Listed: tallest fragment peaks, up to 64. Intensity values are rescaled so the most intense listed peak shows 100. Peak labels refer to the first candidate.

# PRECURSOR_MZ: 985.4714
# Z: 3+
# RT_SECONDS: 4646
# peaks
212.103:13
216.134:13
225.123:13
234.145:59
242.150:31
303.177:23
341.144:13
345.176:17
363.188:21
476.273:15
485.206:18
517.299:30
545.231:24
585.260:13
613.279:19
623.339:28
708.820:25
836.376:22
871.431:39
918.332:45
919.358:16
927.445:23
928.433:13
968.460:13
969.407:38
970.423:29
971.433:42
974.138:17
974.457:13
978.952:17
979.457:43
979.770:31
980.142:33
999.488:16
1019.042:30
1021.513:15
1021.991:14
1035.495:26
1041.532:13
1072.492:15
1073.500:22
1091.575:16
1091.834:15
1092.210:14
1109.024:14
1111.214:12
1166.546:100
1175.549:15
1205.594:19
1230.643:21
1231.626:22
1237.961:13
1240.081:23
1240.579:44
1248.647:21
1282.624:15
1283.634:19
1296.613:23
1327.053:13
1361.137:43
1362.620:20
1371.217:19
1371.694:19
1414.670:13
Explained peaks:
m/z 234.145: y2 +SK
m/z 363.188: y3 +E
m/z 476.273: y4 +L
m/z 623.339: y5 +F
m/z 1283.634: y11
m/z 1019.042: y19++
m/z 1205.594: y22++ +EED
m/z 545.231: b5
m/z 918.332: b8 +EED
m/z 708.820: b13++
m/z 836.376: b16++ +PSA
m/z 928.433: b18++ +PS
m/z 978.952: b19++ +T
m/z 1035.495: b20++ +L
m/z 1109.024: b21++ +F
m/z 1166.546: b22++ +D
m/z 1240.081: b23++ +F
m/z 1296.613: b24++ +L
m/z 1361.137: b25++ +E
m/z 216.134: y2-H2O
m/z 345.176: y3-H2O
m/z 1362.620: y25-NH3++
m/z 970.423: b19-NH3++
m/z 979.457: p-H2O+++
m/z 1240.579: b23++ isotope
Best hit: GRSEDEEDLGTARPSAPSTLFDFLESK [fairly high, 90%]
PTMs: none; Chemical formula: C126H196N34O48; Monoisotopic mass: 2953.3941 Da; Precursor mass error: -0.6 ppm; Matched intensity: 49%; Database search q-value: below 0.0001; From protein: Tudor domain-containing protein 3 (Tdrd3, Q91W18); Residues: 347-373; Measured neutral mass: 2953.392 Da

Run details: The sample was sourced from Mus musculus. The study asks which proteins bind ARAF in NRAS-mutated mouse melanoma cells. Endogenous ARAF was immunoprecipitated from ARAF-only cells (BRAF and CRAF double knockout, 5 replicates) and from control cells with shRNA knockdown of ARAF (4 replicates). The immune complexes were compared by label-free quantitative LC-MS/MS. Digested with trypsin. Instrument and fragmentation method: Q Exactive HF-X, HCD.